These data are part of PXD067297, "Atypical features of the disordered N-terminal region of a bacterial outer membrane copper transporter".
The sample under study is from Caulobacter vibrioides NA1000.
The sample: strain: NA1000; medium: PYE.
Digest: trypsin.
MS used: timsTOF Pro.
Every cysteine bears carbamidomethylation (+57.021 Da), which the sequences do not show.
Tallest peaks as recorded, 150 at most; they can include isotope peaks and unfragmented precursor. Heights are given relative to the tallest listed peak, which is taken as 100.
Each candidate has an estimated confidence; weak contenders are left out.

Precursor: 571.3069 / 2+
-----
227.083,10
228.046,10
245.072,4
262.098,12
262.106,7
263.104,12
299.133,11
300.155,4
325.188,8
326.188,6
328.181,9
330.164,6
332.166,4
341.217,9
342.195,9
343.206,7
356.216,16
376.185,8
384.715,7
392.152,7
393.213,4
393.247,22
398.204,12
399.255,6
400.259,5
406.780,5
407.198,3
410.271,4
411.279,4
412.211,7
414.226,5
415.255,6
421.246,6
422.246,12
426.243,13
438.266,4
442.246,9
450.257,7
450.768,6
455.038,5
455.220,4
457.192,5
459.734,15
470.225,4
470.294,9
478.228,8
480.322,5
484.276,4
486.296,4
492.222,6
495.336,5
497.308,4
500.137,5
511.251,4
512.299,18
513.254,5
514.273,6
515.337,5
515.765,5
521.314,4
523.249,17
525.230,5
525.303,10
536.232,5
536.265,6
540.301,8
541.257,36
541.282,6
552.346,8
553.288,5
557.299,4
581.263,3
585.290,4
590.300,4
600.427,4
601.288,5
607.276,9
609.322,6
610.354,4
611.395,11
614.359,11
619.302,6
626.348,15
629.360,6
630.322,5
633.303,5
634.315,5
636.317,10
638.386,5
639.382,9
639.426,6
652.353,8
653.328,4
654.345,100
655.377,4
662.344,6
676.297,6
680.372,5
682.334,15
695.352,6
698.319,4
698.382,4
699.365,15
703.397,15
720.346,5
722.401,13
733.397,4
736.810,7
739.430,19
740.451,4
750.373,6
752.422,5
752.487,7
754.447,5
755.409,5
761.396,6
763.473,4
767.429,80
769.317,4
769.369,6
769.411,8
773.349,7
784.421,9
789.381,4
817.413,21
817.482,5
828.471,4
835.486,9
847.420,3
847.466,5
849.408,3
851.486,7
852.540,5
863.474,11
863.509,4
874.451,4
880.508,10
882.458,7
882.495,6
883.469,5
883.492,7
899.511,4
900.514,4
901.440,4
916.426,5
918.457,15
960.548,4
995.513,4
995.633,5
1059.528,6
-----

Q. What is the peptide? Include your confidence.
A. LIESPNLLNE, 0.98

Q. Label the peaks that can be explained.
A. b6 = 654.345, b7 = 767.429, a7 = 739.430, b3 = 356.216, y6-NH3 = 682.334, a6 = 626.348, y6 = 699.365, internal-SPN = 299.133, b8-NH3 = 863.474, b8 = 880.508, internal-NLL = 341.217, internal-PNL = 325.188, b5 = 540.301, y2 = 262.106, y7-NH3 = 769.369, internal-IES = 330.164, y5-NH3 = 585.290, y2-NH3 = 245.072

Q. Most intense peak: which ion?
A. The ion observed at m/z 654.345 is b6. It represents the first 6 residues (LIESPN), charge 1+.

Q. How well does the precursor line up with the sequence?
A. The computed m/z is 571.3086; the error is therefore -3.0 ppm.

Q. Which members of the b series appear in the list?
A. b3, b5, b6, b7 and b8.

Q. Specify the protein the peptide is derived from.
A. GT1-family glycosyltransferase (CCNA_00469, A0A0H3C3T2), residues 359 to 368.